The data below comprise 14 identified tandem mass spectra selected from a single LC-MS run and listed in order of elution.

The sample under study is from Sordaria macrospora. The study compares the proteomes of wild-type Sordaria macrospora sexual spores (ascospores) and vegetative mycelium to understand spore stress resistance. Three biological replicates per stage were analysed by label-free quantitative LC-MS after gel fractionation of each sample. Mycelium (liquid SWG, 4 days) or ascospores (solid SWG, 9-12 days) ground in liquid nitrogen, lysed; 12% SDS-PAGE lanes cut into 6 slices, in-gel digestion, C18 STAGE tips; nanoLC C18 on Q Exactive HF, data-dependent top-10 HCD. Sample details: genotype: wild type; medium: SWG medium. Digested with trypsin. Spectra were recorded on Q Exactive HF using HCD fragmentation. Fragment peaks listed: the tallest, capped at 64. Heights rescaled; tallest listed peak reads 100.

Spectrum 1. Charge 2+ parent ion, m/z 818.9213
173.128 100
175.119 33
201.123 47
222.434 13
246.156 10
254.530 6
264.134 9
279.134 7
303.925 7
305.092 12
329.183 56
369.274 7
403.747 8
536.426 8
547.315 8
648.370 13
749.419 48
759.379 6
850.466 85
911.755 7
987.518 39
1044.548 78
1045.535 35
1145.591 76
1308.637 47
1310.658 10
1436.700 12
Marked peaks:
mz,ion
173.128,a(2)
175.119,y(1)
201.123,b(2)
246.156,y(2)
329.183,b(3)
547.315,y(5)
648.370,y(6)
749.419,y(7)
850.466,y(8)
987.518,y(9)
1044.548,y(10)
1145.591,y(11)
1308.637,y(12)
1436.700,y(13)
Leading candidate: SLQYTGHTTTTTVAR 99%
Precursor error: +3.9 ppm | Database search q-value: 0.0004 | Organism: Sordaria macrospora

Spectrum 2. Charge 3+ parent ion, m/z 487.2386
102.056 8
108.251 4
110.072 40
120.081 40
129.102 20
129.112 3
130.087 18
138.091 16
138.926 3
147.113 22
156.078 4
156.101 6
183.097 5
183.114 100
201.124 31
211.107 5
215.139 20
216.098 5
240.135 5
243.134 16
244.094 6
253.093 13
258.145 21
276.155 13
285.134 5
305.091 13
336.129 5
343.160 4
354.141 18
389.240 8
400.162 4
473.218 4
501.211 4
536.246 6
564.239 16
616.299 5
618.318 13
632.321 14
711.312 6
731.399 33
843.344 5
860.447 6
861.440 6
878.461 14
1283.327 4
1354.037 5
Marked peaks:
mz,ion
102.056,a(1)
110.072,H immonium
120.081,F immonium
129.102,y(1)-18
130.087,y(1)-17
147.113,y(1)
201.124,a(2)
211.107,b(2)-18
215.139,internal-EL-28
216.098,internal-NE-28
243.134,internal-EL
244.094,internal-NE
253.093,internal-DH
258.145,y(2)-18
276.155,y(2)
285.134,internal-HF
336.129,internal-TDH-18
343.160,internal-VNE
354.141,internal-TDH
389.240,y(3)
400.162,internal-DHF
501.211,internal-TDHF
536.246,b(9)^2
564.239,b(5)-18
616.299,y(10)^2
632.321,y(5)
711.312,b(6)-18
731.399,y(6)
860.447,y(7)-18
861.440,y(7)-17
878.461,y(7)
Leading candidate: EVTDHFVNELEK 90%
Precursor error: -3.5 ppm | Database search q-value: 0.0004 | Organism: Sordaria macrospora

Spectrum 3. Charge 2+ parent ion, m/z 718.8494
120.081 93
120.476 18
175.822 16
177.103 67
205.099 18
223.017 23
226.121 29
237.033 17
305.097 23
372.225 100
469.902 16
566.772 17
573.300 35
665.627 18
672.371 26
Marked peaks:
mz,ion
120.081,F immonium
177.103,a(2)
205.099,b(2)
226.121,internal-PQ
372.225,y(3)
573.300,y(5)
672.371,y(6)
Leading candidate: GFGGAM[Oxidation]DLVSNPQK 90%
Precursor error: +5.3 ppm | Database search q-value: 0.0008 | Organism: Sordaria macrospora

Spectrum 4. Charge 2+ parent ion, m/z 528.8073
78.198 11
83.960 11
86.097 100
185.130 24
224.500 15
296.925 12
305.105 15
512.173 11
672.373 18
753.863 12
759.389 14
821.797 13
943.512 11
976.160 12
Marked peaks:
mz,ion
86.097,L/I immonium
185.130,b(2)
672.373,y(6)
759.389,y(7)
943.512,y(9)
Leading candidate: LAISPSEAIR 90%
Precursor error: +2.4 ppm | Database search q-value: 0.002 | Organism: Sordaria macrospora

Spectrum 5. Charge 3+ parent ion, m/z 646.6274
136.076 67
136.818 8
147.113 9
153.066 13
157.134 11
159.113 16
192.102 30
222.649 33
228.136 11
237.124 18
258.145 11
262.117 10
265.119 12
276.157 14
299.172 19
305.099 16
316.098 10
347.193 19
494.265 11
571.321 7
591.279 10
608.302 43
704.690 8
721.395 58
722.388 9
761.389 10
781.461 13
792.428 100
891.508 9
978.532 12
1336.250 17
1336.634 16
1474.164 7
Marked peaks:
mz,ion
136.076,Y immonium
147.113,y(1)
228.136,internal-IN
237.124,a(2)
258.145,y(2)-18
262.117,internal-NF
265.119,b(2)
276.157,y(2)
299.172,internal-AIN
347.193,y(3)
494.265,y(4)
591.279,y(5)-17
608.302,y(5)
721.395,y(6)
792.428,y(7)
891.508,y(8)
978.532,y(9)
Leading candidate: YTEGM[Oxidation]SSSTSVAINFAEK 90%
Precursor error: -6.2 ppm | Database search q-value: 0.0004 | Organism: Sordaria macrospora

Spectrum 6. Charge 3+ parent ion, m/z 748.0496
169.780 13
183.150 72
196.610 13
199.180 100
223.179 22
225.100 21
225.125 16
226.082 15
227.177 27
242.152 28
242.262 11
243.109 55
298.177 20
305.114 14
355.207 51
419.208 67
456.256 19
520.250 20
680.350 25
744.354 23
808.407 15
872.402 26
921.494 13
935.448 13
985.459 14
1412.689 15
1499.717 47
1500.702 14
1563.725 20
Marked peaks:
mz,ion
199.180,a(2)
227.177,b(2)
298.177,internal-PIS
355.207,y(3)-64
419.208,y(3)
456.256,y(4)-64
520.250,y(4)
680.350,y(6)-64
744.354,y(6)
808.407,y(7)-64
872.402,y(7)
921.494,y(8)-64
935.448,y(16)-18^2
1412.689,y(12)-64
1499.717,y(13)-64
1563.725,y(13)
Leading candidate: ILQNPISTDQFIQSHTPM[Oxidation]R 90%
Precursor error: +2.6 ppm | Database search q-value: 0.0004 | Organism: Sordaria macrospora

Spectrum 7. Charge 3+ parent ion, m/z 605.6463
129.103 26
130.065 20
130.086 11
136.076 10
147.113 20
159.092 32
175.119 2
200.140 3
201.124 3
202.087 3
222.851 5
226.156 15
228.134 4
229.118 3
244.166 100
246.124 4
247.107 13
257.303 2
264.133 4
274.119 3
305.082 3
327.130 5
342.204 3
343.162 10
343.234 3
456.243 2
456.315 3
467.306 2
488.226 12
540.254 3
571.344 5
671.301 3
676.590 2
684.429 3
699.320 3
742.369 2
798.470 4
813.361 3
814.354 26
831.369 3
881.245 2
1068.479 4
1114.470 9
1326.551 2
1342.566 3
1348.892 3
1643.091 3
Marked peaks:
mz,ion
129.103,y(1)-18
130.086,y(1)-17
136.076,Y immonium
147.113,y(1)
159.092,W immonium
200.140,internal-NI-28
201.124,internal-ID-28
226.156,y(2)-18
228.134,internal-NI
229.118,internal-ID
244.166,y(2)
264.133,a(2)
274.119,b(2)-18
327.130,internal-PND
342.204,internal-IDL
343.162,internal-NID
343.234,y(3)
456.243,internal-NIDL
456.315,y(4)
488.226,b(4)-17
571.344,y(5)
671.301,b(11)-18^2
684.429,y(6)
699.320,b(6)-17
798.470,y(7)
813.361,b(7)-18
814.354,b(7)-17
831.369,b(7)
1114.470,b(9)-17
1342.566,b(11)-17
Leading candidate: QYGRPNDWNIDLVPK 99%
Precursor error: +3.3 ppm | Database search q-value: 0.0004 | Organism: Sordaria macrospora

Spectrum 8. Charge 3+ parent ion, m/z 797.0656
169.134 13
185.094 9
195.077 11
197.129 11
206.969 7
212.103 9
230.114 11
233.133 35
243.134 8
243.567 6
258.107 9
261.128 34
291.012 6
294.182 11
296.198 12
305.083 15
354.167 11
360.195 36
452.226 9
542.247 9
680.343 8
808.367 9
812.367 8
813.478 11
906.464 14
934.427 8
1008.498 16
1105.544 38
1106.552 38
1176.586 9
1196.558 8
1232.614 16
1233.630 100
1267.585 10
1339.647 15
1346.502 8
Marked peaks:
mz,ion
230.114,a(2)
258.107,b(2)
294.182,y(2)
354.167,b(3)-17
452.226,y(8)-18^2
542.247,internal-PSLED
934.427,b(8)-17
1008.498,y(9)
1105.544,y(10)
1106.552,y(10) 13C
1176.586,y(11)
1196.558,b(10)-17
1267.585,b(11)-17
1339.647,y(12)
Leading candidate: QELESNLHVYAPSLEDAQAFK 90%
Precursor error: +6.4 ppm | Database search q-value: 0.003 | Organism: Sordaria macrospora

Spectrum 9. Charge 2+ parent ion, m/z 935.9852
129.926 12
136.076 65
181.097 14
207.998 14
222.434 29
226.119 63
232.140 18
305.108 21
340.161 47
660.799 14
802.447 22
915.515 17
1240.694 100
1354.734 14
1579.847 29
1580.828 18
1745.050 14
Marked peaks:
mz,ion
136.076,Y immonium
226.119,internal-QP
232.140,y(2)
340.161,internal-PQN
802.447,y(8)
915.515,y(9)
1240.694,y(12)
1354.734,y(13)
1579.847,y(15)
Leading candidate: YQPQNPDIIATLAVDGR 90%
Precursor error: -1.4 ppm | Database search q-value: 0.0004 | Organism: Sordaria macrospora

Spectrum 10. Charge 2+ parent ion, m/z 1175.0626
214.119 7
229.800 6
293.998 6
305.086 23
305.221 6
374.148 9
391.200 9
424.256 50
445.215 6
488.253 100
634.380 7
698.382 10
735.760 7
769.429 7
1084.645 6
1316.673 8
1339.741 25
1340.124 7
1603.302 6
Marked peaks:
mz,ion
214.119,b(2)
374.148,b(3)
391.200,y(3)
424.256,y(4)-64
488.253,y(4)
698.382,y(6)
769.429,y(7)
1316.673,y(12)
Leading candidate: VNC[Carbamidomethyl]EDNTSLGEFTLAPIPPM[Oxidation]K 90%
Precursor error: +3.3 ppm | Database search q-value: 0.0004 | Organism: Sordaria macrospora

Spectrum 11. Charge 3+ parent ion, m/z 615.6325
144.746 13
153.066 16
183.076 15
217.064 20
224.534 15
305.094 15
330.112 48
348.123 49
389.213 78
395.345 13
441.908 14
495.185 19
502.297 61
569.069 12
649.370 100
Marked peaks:
mz,ion
183.076,b(2)-18
330.112,b(3)-18
348.123,b(3)
389.213,y(4)
495.185,b(4)
502.297,y(5)
649.370,y(6)
Leading candidate: [Acetyl]-ASM[Oxidation]FAQSGSGTLFLGGQK 90%
Precursor error: -1.0 ppm | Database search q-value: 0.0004 | Organism: Sordaria macrospora

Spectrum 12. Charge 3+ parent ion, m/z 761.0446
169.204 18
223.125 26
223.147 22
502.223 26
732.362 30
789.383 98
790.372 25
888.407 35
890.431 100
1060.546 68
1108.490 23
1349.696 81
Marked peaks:
mz,ion
732.362,y(6)
789.383,y(7)
888.407,b(9)
890.431,y(8)
1060.546,y(10)
1108.490,b(11)
Leading candidate: SPAFGELDAYGIGLTGSNELNR 90%
Precursor error: +4.3 ppm | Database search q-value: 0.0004 | Organism: Sordaria macrospora

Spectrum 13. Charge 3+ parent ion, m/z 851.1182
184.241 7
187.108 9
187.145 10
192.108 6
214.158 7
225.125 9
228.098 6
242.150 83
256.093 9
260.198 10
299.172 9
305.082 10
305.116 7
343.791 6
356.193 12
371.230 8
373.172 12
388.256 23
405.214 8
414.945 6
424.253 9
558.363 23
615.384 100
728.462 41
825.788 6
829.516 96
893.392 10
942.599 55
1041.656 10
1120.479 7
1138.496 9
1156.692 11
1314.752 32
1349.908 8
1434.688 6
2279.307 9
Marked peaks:
mz,ion
214.158,a(2)
225.125,b(2)-17
242.150,b(2)
260.198,y(2)
299.172,internal-GLQ
356.193,internal-GGLQ
371.230,y(3)-17
373.172,internal-VGTD
388.256,y(3)
405.214,b(3)
558.363,y(5)
615.384,y(6)
728.462,y(7)
829.516,y(8)
893.392,b(9)
942.599,y(9)
1041.656,y(10)
1120.479,b(12)-18
1138.496,b(12)
1156.692,y(11)
1314.752,y(13)
Leading candidate: IQYGDGSTASGTVGTDVITLGGLQIK 99%
Precursor error: +5.9 ppm | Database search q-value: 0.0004 | Organism: Sordaria macrospora

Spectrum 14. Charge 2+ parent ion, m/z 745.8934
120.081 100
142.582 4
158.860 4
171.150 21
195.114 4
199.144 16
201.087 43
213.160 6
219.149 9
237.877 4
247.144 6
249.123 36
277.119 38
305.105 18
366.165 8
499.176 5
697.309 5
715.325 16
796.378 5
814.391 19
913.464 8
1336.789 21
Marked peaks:
mz,ion
120.081,F immonium
171.150,a(2)
199.144,b(2)
201.087,y(2)-18
213.160,internal-VL
219.149,internal-VF-28
247.144,internal-VF
249.123,internal-FE-28
277.119,internal-FE
366.165,y(3)
697.309,b(8)-18
715.325,b(8)
796.378,b(9)-18
814.391,b(9)
913.464,b(10)
Leading candidate: VVTAGDDGVVLVFEA 90%
Precursor error: +3.9 ppm | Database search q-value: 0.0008 | Organism: Sordaria macrospora